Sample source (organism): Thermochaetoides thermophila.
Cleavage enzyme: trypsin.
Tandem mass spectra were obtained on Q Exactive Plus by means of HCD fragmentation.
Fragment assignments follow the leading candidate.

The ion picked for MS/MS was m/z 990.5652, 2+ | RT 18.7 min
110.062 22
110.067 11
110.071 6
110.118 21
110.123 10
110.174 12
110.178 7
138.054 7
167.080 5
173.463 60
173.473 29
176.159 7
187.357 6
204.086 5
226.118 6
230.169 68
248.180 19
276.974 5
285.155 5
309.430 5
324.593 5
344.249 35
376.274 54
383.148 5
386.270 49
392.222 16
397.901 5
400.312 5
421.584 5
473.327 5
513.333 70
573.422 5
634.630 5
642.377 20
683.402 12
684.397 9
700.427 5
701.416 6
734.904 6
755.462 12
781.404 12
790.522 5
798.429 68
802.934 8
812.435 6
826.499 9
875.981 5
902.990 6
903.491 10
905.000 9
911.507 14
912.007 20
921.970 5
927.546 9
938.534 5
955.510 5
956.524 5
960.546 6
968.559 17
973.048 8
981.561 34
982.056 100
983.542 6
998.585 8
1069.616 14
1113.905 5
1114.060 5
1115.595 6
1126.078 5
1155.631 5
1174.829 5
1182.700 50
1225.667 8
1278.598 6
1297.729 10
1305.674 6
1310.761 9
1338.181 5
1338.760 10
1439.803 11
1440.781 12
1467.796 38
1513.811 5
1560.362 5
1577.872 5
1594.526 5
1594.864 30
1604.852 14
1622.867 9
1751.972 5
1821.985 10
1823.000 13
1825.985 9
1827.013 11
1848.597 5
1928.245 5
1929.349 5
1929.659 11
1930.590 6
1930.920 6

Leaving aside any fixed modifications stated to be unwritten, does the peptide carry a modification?
Yes, the peptide has a TMT 6/10/11-plex tag on the N-terminus and a TMT 6/10/11-plex tag on K14.

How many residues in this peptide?
Residues: 14.

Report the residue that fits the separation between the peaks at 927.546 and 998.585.
The spacing comes out at 71.039. That corresponds to alanine (A), residue mass 71.037.

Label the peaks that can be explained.
376.274  y1
513.333  y2
642.377  y3
755.462  y4
826.499  y5
927.546  y6
998.585  y7
1069.616  y8
1182.700  y9
1297.729  y10
1594.864  y13
386.270  b1
683.402  b4
798.429  b5
911.507  b6
1225.667  b10
1338.760  b11
1467.796  b12
1604.852  b13
802.934  b13^2
781.404  b5-NH3
1310.761  a11
1439.803  a12
981.561  p-H2O^2
982.056  p-NH3^2
110.071  imm(H)
230.169  whole tag

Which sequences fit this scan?
(tmt)-RPAEDLAATALEHK(tmt)
Assignment confidence: 0.99

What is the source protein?
Branched-chain-amino-acid aminotransferase (CTHT_0062930, G0SE93, Chaetomium thermophilum), residues 6 to 19.

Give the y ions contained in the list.
y1, y2, y3, y4, y5, y6, y7, y8, y9, y10 and y13.